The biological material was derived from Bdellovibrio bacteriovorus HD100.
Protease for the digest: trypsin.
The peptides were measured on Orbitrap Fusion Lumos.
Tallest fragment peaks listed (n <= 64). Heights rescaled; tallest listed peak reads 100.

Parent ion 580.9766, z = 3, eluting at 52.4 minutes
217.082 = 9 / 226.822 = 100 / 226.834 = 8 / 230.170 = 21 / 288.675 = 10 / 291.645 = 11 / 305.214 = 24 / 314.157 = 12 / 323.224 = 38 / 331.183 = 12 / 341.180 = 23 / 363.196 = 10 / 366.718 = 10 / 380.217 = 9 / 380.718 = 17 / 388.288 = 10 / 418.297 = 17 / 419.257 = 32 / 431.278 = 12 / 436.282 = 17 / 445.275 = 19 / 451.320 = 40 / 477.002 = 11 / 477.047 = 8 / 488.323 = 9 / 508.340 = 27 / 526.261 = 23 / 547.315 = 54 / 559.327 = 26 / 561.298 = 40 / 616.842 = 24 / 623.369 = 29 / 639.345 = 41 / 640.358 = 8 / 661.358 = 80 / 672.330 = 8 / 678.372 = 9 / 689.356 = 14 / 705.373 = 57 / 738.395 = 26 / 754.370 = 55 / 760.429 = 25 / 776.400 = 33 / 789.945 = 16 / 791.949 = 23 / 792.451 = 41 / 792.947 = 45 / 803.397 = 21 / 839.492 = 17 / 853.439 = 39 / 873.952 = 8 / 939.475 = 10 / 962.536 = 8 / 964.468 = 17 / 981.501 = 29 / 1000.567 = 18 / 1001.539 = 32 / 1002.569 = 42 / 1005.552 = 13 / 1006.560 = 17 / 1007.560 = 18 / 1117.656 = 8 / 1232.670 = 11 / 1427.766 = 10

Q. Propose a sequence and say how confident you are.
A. [TMTpro]-NQNVQVDLYTSR 99%

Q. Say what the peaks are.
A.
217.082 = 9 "unassigned" / 226.822 = 100 "unassigned" / 226.834 = 8 "unassigned" / 230.170 = 21 "unassigned" / 288.675 = 10 "unassigned" / 291.645 = 11 "unassigned" / 305.214 = 24 "cleaved tag" / 314.157 = 12 "unassigned" / 323.224 = 38 "unassigned" / 331.183 = 12 "unassigned" / 341.180 = 23 "unassigned" / 363.196 = 10 "y3" / 366.718 = 10 "unassigned" / 380.217 = 9 "unassigned" / 380.718 = 17 "unassigned" / 388.288 = 10 "unassigned" / 418.297 = 17 "unassigned" / 419.257 = 32 "b1" / 431.278 = 12 "unassigned" / 436.282 = 17 "unassigned" / 445.275 = 19 "unassigned" / 451.320 = 40 "unassigned" / 477.002 = 11 "unassigned" / 477.047 = 8 "unassigned" / 488.323 = 9 "unassigned" / 508.340 = 27 "unassigned" / 526.261 = 23 "y4" / 547.315 = 54 "b2" / 559.327 = 26 "unassigned" / 561.298 = 40 "unassigned" / 616.842 = 24 "unassigned" / 623.369 = 29 "unassigned" / 639.345 = 41 "y5" / 640.358 = 8 "unassigned" / 661.358 = 80 "b3" / 672.330 = 8 "unassigned" / 678.372 = 9 "unassigned" / 689.356 = 14 "unassigned" / 705.373 = 57 "unassigned" / 738.395 = 26 "unassigned" / 754.370 = 55 "y6" / 760.429 = 25 "b4" / 776.400 = 33 "unassigned" / 789.945 = 16 "unassigned" / 791.949 = 23 "unassigned" / 792.451 = 41 "unassigned" / 792.947 = 45 "unassigned" / 803.397 = 21 "unassigned" / 839.492 = 17 "unassigned" / 853.439 = 39 "y7" / 873.952 = 8 "unassigned" / 939.475 = 10 "unassigned" / 962.536 = 8 "unassigned" / 964.468 = 17 "y8-NH3" / 981.501 = 29 "y8" / 1000.567 = 18 "unassigned" / 1001.539 = 32 "unassigned" / 1002.569 = 42 "unassigned" / 1005.552 = 13 "unassigned" / 1006.560 = 17 "unassigned" / 1007.560 = 18 "unassigned" / 1117.656 = 8 "unassigned" / 1232.670 = 11 "unassigned" / 1427.766 = 10 "unassigned"

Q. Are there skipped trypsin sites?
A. None present.

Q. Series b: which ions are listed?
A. b1, b2, b3 and b4.

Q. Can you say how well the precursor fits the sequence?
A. Using the theoretical m/z of 580.9782, one obtains an error of -2.7 ppm.

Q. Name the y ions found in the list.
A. y3, y4, y5, y6, y7 and y8.